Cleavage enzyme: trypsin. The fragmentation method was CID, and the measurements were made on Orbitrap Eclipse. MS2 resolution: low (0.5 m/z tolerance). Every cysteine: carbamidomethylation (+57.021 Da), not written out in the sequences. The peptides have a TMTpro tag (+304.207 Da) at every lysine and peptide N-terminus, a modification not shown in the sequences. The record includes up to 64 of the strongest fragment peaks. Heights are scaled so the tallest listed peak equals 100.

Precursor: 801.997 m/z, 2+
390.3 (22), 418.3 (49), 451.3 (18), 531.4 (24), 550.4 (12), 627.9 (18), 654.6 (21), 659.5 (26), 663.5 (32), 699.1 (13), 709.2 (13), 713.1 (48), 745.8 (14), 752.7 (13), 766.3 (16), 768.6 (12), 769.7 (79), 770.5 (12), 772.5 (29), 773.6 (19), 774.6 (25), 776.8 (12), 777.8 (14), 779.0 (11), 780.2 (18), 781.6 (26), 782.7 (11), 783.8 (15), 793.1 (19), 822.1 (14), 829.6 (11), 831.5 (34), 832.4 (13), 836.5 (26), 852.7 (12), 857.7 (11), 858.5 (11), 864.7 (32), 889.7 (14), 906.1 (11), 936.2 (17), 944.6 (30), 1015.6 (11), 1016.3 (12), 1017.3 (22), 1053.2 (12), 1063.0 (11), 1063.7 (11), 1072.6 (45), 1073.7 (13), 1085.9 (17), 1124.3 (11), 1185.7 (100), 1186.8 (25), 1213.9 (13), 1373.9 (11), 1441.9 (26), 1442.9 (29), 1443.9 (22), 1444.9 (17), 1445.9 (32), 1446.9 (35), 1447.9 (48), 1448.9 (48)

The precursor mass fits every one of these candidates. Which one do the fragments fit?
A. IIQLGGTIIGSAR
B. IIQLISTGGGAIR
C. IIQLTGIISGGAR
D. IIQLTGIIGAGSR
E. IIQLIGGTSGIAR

(A)
Looking at matched b and y ions, we get 12 for A, 9 for B, 8 for C, 10 for D and 8 for E.

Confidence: high, 99%
Annotation:
y(12): 1185.7
b(1): 418.3
y(11): 1072.6
y(9): 831.5
y(10): 944.6
b(4): 772.5
b(3): 659.5
y(12) 13C: 1186.8
y(8): 774.6
b(2): 531.4
y(4): 390.3
parent-H2O++: 793.1
y(9) 13C: 832.4
b(9): 1213.9
y(11) 13C: 1073.7
b(5): 829.6